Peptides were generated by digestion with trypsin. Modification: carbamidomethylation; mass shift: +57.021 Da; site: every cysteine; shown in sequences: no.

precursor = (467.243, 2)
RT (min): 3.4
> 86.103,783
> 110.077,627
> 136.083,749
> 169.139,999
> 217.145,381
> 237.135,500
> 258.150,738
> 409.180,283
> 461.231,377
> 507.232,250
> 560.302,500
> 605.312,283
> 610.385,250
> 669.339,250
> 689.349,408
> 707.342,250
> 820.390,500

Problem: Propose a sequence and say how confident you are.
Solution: IMEVEGQK
Posterior probability: 99%

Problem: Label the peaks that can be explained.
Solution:
461.231,y4
560.302,y5
689.349,y6
820.390,y7

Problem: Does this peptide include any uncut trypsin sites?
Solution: Missed sites: 0.

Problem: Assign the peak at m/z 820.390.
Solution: Peak m/z 820.390 -> y7: the last 7 residues (MEVEGQK), charge 1+.

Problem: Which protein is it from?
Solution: Flagellar protein (RGC53_01235, A0AAW8XDM2, Helicobacter pylori), residues 76 to 83; it is shared, with other genes numbering 35.

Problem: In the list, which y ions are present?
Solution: y4, y5, y6 and y7.